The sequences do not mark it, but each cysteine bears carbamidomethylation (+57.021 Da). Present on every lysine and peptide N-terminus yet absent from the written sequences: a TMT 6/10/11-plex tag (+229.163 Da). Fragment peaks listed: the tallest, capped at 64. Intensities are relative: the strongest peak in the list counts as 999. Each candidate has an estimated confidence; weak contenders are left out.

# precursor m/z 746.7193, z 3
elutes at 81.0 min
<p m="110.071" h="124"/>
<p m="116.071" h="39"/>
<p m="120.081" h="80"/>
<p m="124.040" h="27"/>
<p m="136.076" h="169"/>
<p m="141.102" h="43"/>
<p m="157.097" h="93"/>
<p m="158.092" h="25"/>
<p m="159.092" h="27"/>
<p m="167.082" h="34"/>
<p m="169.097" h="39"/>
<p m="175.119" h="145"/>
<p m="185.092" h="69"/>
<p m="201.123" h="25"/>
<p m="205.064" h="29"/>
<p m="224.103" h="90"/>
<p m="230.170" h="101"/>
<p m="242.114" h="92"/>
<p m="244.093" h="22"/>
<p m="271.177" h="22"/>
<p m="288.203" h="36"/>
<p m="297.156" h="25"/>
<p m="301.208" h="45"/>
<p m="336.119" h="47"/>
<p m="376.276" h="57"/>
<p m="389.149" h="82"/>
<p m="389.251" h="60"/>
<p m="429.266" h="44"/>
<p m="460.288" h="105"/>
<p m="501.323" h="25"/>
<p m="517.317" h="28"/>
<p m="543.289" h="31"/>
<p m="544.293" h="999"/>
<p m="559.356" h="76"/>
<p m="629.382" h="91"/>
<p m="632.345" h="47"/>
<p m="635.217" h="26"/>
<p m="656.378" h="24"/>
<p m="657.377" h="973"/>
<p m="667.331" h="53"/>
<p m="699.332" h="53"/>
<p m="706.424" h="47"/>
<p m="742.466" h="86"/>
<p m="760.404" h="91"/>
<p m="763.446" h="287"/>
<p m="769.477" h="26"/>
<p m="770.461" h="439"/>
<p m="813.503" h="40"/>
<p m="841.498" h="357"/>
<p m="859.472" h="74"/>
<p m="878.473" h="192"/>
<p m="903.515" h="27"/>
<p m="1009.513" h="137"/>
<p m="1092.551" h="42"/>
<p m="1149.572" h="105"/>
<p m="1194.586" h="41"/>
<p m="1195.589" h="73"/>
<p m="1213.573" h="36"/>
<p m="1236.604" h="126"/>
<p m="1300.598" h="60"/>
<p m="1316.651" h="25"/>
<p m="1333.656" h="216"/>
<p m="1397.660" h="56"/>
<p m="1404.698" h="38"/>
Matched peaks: 175.12 is y1 +R, 288.20 is y2 +I, 389.25 is y3 +T, 460.29 is y4 +A, 559.36 is y5 +V, 706.42 is y6 +F, 763.45 is y7 +G, 878.47 is y8 +D, 1009.51 is y9 +M, 1213.57 is y11 +GM[+15.9949], 1300.60 is y12 +S, 1397.66 is y13 +P, 699.33 is y13 2+, 301.21 is b1 +A, 429.27 is b3 +GA, 544.29 is b4 +D, 657.38 is b5 +I, 770.46 is b6 +I, 841.50 is b7 +A, 158.09 is y1-NH3, 271.18 is y2-NH3, 1092.55 is y10-CH4SO, 1149.57 is y11-CH4SO, 1236.60 is y12-CH4SO, 1333.66 is y13-CH4SO, 667.33 is y13-CH4SO 2+, 1404.70 is y14-CH4SO, 629.38 is a5, 742.47 is a6, 813.50 is a7, 141.10 is int AP-CO, 157.10 is int PS-CO, 167.08 is int PS-H2O, 169.10 is int AP, 185.09 is int PS, 205.06 is int GM[+15.9949], 224.10 is int PSG-H2O, 242.11 is int PSG, 244.09 is int GAD, 389.15 is int PSGM[+15.9949], 635.22 is int PSGM[+15.9949]MD, 120.08 is imm. F, 230.17 is whole tag
ID: AGADIIAPSGM[+15.9949]MDGFVATIR
ID confidence: highly likely, 95%
Other possibilities: AGADIIAPSGMM[+15.9949]DGFVATIR [less likely, 5%]
Modified residues: oxidation on M11
Formula: C94[13C]4H161N24[15N]O30S2
Precursor mass error: -1.2 ppm
Matched intensity: 85%
Source protein: Delta-aminolevulinic acid dehydratase (hemB, P43087)
Position in protein: 160-179
Species: Synechococcus elongatus
Order not shown by the fragments: G2-A3, G10-M11

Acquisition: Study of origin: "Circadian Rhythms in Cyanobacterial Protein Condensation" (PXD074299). The sample was taken from Synechococcus elongatus PCC 7942 = FACHB-805. Conditions of this sample: strain: PCC 7942; time: dawn; extract: soluble supernatant fraction. Enzyme: trypsin. The instrument was Orbitrap Fusion Lumos, and the fragmentation method was HCD.